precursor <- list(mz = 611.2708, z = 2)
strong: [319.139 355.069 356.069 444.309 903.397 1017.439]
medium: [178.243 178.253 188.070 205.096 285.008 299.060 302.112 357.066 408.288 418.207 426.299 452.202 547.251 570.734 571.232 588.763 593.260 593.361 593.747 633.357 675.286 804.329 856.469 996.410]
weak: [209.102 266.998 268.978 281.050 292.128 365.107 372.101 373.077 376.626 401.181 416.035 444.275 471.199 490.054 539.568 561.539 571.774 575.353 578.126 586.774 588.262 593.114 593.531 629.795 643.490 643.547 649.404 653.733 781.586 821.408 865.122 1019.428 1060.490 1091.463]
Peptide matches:
  HAFDGFEVNW	almost certain, 99%
Elemental formula: C58H72N14O16; Theoretical neutral mass: 1220.5251 Da; Precursor mass error: +1.6 ppm; Bonds covered: 6 of 9; Precursor neutral mass: 1220.527 Da; Residues the ladder does not order: H1-A2, F3-D4, G5-F6
Identified fragments:
* 205.096 = y1
* 209.102 = b2
* 302.112 = y2-17
* 319.139 = y2
* 401.181 = y3-17
* 418.207 = y3
* 452.202 = b8^2+
* 471.199 = b4
* 547.251 = y4
* 675.286 = b6
* 804.329 = b7
* 903.397 = b8
* 996.410 = y8-17
* 1017.439 = b9

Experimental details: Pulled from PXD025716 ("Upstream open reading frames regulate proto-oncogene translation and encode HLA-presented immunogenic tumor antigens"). The origin of the sample is Homo sapiens. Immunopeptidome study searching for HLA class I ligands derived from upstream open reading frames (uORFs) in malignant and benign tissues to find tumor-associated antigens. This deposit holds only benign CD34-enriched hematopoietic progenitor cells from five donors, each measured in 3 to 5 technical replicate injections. Recorded for this sample: material: CD34-enriched hematopoietic progenitor cells from mobilized blood; clinical group: benign (no hematological malignancy); extract: HLA class I peptides (W6/32 immunoaffinity); method: nano-LC-MS/MS, Orbitrap Fusion Lumos, CID, positive. No protease step here; the peptides were measured undigested. The spectra were recorded with CID fragmentation.